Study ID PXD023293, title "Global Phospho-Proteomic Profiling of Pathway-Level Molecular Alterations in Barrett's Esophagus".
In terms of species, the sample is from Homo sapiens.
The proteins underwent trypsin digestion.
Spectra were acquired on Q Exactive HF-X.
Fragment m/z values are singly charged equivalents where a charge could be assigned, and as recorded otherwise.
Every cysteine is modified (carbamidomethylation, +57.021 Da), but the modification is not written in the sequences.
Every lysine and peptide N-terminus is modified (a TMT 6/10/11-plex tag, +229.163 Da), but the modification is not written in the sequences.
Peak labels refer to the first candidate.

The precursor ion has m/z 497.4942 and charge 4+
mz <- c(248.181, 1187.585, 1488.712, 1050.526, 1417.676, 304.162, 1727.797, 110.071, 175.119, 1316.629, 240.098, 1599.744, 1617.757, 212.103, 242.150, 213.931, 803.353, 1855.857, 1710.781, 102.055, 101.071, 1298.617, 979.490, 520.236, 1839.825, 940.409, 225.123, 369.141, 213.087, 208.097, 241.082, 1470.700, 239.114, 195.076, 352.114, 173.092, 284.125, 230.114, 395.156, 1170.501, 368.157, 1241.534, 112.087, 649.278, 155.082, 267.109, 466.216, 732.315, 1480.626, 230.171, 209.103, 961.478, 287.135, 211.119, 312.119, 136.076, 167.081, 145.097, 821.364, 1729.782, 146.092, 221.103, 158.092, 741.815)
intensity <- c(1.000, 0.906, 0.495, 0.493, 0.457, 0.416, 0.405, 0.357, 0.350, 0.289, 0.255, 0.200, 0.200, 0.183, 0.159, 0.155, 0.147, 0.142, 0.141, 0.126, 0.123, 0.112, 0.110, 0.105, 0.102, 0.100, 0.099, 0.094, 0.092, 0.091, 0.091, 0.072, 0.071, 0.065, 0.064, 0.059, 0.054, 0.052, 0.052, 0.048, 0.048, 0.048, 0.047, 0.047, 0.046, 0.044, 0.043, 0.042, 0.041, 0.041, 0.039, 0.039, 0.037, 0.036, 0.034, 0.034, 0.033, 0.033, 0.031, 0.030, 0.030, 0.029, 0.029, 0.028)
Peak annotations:
- 175.119: y1 +R
- 304.162: y2 +E
- 520.236: y4 +SE
- 649.278: y5 +E
- 821.364: y7 +AT
- 158.092: y1-NH3
- 287.135: y2-NH3
- 732.315: y6-H2O
- 803.353: y7-H2O
- 940.409: y8-H2O
- 1170.501: y10-H2O
- 1241.534: y11-H2O
- 101.071: immonium Q
- 102.055: immonium E
- 110.071: immonium H
- 112.087: immonium R-NH3
- 230.171: tag ion
Assignment: LQQEATEHATESEER
Confidence: fairly confident, 90%
Lower-ranked matches: none close
Theoretical neutral mass: 1985.9493 Da
Matched intensity: 22%
Cleavages seen: 5 of 14
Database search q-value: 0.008
Protein: EMILIN-1 (EMILIN1, Q9Y6C2)
Residues: 692-706
Measured neutral mass: 1985.948 Da
Residues whose order the peaks leave open: L1-H8, A9-T10, S12-E13